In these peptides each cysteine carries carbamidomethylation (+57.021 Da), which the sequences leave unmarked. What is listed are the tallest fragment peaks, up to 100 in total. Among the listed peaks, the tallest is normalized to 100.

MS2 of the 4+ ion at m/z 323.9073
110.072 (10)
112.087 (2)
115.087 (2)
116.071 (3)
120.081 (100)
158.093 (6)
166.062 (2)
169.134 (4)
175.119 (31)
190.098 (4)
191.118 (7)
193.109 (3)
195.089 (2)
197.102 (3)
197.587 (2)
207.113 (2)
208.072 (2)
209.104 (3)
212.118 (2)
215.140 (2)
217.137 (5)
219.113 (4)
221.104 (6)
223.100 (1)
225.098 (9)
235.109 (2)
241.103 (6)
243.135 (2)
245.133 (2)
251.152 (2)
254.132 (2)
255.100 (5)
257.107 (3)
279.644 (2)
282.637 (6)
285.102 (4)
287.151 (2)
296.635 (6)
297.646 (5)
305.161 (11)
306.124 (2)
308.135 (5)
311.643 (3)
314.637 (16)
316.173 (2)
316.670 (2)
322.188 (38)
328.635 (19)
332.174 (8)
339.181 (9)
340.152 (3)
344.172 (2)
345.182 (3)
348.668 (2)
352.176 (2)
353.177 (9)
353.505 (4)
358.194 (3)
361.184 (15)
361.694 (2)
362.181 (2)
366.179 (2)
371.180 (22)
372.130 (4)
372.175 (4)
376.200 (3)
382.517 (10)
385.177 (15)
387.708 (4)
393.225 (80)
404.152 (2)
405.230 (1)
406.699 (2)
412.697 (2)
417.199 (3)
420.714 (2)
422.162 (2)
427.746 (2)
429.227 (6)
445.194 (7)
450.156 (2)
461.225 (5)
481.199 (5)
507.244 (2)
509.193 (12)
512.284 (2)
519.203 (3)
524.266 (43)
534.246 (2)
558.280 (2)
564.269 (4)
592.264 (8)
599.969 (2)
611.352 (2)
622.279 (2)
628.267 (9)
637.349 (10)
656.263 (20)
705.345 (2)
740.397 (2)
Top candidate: FSHM[+15.9949]HLMAFR
Estimated probability: 0.99
Also possible: none
PTMs: oxidation on M4; Molecular formula: C58H85N17O13S2; Calculated monoisotopic mass: 1291.5954 Da; Bonds covered: 9 of 9; Species: Homo sapiens; Neutral mass: 1291.600 Da; Order taken from the database: none
What each peak is: 110.072 (immonium H), 112.087 (immonium R-NH3), 120.081 (immonium F), 158.093 (y1-NH3), 175.119 (y1), 191.118 (internal AF-CO), 197.102 (internal SH-CO), 207.113 (a2), 217.137 (internal LM-CO), 219.113 (internal AF), 225.098 (internal SH), 235.109 (b2), 245.133 (internal LM), 251.152 (internal HL), 257.107 (internal HM[+15.9949]-CO), 285.102 (internal HM[+15.9949]), 305.161 (y2-NH3), 322.188 (y2), 328.635 (b5++), 344.172 (a3), 353.505 (y8+++), 376.200 (y3-NH3), 382.517 (y9+++), 385.177 (b6++), 387.708 (y6++), 393.225 (y3), 422.162 (internal HM[+15.9949]H), 429.227 (y7-CH4SO++), 461.225 (y7++), 507.244 (y4-NH3), 509.193 (internal SHM[+15.9949]H), 519.203 (b4), 524.266 (y4), 564.269 (y9-H2O++), 592.264 (b5-CH4SO), 628.267 (a5), 637.349 (y5), 656.263 (b5), 705.345 (b6-CH4SO)

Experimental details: The biological material was derived from Homo sapiens. Proteins were cut into peptides with trypsin. Fragmentation type: HCD.